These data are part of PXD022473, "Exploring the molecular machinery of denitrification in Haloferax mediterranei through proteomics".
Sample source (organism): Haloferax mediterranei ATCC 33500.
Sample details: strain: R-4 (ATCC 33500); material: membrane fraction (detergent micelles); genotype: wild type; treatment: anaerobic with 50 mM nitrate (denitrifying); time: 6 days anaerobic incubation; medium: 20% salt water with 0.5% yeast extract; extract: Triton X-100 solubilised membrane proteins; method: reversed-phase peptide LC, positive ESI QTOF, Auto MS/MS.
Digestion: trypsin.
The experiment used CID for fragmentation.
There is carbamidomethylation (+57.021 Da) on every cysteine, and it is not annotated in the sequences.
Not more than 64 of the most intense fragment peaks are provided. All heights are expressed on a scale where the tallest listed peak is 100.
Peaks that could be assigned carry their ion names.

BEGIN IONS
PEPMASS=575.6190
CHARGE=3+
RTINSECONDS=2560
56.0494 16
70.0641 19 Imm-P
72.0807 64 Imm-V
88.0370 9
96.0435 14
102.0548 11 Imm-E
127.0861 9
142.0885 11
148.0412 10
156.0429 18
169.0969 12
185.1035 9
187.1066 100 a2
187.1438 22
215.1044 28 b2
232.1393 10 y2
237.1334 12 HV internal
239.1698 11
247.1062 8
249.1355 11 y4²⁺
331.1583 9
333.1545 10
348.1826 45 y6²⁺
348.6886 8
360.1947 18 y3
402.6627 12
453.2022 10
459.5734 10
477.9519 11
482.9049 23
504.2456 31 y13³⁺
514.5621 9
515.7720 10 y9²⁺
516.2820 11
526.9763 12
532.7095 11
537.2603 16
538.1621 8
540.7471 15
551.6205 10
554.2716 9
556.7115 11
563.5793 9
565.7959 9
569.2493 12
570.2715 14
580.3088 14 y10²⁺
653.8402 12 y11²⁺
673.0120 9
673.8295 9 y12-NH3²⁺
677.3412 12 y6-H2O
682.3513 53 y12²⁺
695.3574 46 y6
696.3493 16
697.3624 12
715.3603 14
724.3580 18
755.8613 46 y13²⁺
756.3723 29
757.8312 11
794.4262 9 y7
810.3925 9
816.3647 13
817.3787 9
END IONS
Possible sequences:
  DVM[Oxidation]GFEHVVPTHQGR (prob. 0.90)
Elemental formula: C74H113N23O23S
Mass error: +14.6 ppm
Matched intensity: 51%
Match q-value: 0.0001
Protein: Tryptophanase (tnaA, I3R0J3)
Residues: 82-96
Order not fixed by the main ion series: D1-V2, H7-V8, P10-T11, G14-R15